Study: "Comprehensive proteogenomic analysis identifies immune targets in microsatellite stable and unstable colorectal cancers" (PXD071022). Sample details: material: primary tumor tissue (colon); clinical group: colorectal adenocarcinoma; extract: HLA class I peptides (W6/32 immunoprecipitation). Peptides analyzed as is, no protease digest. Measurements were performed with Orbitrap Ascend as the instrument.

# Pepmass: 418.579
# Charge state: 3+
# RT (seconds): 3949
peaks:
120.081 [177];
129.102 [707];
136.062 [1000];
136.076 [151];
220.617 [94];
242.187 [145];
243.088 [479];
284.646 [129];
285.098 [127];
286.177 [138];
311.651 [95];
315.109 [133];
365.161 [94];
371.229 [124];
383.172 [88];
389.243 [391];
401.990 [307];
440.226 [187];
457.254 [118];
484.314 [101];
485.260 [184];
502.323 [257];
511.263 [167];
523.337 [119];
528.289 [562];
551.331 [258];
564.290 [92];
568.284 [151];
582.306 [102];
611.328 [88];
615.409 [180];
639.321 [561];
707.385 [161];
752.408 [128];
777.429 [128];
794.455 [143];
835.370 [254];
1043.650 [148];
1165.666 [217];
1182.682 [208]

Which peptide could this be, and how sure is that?
APRDAQLIKEL
ID confidence: near certain, 99%
Close rivals: nothing close

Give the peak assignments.
220.617 (b(4)^2+), 311.651 (b(6)-NH3^2+), 371.229 (y(3)-H2O), 389.243 (y(3)), 440.226 (b(4)), 484.314 (y(4)-H2O), 502.323 (y(4)), 511.263 (b(5)), 568.284 (internal PRDAQ), 611.328 (a(6)), 615.409 (y(5)), 639.321 (b(6)), 752.408 (b(7)), 1165.666 (y(10)-NH3), 1182.682 (y(10))

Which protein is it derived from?
Persulfide dioxygenase ETHE1, mitochondrial (ETHE1, O95571), residues 58 to 68.

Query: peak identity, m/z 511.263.
For m/z 511.263, the assignment is b(5): the first 5 residues (APRDA), charge 1+.

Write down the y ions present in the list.
y3, y4, y5 and y10.

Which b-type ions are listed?
b4, b5, b6 and b7.